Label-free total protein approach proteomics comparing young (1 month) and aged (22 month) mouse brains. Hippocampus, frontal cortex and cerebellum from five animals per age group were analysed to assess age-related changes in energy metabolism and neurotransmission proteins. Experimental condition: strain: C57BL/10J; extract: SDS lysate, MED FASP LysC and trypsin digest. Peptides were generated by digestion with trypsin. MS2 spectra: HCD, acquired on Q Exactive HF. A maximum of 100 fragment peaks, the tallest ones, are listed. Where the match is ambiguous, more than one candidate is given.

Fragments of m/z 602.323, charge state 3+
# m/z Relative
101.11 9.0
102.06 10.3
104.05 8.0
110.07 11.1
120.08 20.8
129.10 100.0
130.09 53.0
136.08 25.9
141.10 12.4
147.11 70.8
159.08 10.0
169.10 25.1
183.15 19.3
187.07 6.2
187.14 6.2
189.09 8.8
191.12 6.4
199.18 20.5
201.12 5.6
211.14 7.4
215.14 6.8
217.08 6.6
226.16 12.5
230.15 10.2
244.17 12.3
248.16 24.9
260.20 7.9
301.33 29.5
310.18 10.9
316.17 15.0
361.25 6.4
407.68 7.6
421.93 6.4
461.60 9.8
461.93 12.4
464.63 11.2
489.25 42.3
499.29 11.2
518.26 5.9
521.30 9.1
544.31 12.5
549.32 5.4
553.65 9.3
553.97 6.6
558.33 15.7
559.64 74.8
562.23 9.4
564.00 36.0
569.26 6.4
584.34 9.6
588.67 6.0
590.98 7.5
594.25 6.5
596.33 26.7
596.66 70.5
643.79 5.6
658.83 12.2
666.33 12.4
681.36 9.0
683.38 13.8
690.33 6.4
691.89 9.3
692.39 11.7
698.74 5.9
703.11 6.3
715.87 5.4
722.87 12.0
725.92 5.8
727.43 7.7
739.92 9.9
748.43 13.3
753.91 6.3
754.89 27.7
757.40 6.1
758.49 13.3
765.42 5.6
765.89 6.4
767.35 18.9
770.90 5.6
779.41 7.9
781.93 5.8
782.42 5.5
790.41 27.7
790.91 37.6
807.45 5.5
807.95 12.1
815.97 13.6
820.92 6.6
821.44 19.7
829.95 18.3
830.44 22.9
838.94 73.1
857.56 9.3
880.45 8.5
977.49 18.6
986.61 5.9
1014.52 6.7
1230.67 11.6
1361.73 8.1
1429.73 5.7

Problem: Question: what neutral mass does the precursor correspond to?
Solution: From (m/z − 1.00728) × 3 we get 1803.947 Da.

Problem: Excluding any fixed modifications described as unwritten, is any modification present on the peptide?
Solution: No, nothing to report.

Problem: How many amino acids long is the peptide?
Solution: Residue count: 15.

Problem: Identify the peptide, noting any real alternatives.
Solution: KPAFMDEEVQRILTK
Reliability: secure
Next best: nothing close

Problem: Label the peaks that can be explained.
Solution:
mz,ion
101.11,a1
102.06,E immonium
104.05,M immonium
120.08,F immonium
129.10,y1-18
130.09,y1-17
147.11,y1
226.16,b2
230.15,y2-18
248.16,y2
316.17,PAF internal
361.25,y3
549.32,y9-18(2+)
558.33,y9(2+)
562.23,PAFMD internal
596.33,p-18(3+)
666.33,b11(2+)
681.36,y11(2+)
690.33,b6
722.87,b12(2+)
754.89,y12(2+)
758.49,y6
770.90,b13-17(2+)
779.41,b13(2+)
790.41,y13(2+)
790.91,y13(2+) 13C
820.92,b14-18(2+)
829.95,b14(2+)
830.44,y14-17(2+)
838.94,y14(2+)
857.56,y7
986.61,y8
1230.67,y10
1361.73,y11

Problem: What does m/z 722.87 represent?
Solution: Peak at m/z 722.87, assigned b12(2+): the first 12 residues (KPAFMDEEVQRI), charge 2+.

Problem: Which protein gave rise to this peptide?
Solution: Small ribosomal subunit protein mS22 (Mrps22, Q9CXW2), residues 66 to 80.

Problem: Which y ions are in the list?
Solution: y1, y2, y3, y6, y7, y8, y9, y10, y11, y12, y13 and y14.